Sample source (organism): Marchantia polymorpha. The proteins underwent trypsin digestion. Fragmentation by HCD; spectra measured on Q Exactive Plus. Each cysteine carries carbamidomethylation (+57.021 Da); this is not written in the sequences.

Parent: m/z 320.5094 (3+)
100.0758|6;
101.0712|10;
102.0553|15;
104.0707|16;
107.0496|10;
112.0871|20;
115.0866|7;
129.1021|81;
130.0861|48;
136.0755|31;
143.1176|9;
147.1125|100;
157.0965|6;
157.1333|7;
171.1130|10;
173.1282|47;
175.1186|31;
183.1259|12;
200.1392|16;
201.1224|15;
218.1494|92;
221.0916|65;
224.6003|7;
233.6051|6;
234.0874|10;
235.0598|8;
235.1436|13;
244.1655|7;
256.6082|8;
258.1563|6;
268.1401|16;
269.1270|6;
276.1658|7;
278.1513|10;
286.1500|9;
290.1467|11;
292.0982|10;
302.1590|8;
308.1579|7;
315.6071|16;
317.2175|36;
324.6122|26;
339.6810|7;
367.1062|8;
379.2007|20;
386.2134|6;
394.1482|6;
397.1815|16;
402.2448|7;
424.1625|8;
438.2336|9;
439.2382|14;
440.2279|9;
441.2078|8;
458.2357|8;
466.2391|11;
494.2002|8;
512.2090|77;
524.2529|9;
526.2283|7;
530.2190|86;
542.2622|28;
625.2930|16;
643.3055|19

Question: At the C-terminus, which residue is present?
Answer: Lysine (K)

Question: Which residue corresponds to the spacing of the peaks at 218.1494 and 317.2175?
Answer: The gap amounts to 99.0681; the matching residue is valine (V) at residue mass 99.0684.

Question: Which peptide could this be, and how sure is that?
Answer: EREDLVAK (prob. 99%)

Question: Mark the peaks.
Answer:
m/z 147.1125: y1 +K
m/z 218.1494: y2 +A
m/z 317.2175: y3 +V
m/z 286.1500: b2 +ER
m/z 530.2190: b4 +ED
m/z 643.3055: b5 +L
m/z 129.1021: y1-18
m/z 130.0861: y1-17
m/z 200.1392: y2-18
m/z 201.1224: y2-17
m/z 268.1401: b2-18
m/z 269.1270: b2-17
m/z 397.1815: b3-18
m/z 512.2090: b4-18
m/z 256.6082: b4-18(2+)
m/z 625.2930: b5-18
m/z 102.0553: a1
m/z 258.1563: a2
m/z 143.1176: internal VA-28
m/z 171.1130: internal VA
m/z 112.0871: imm(R-17)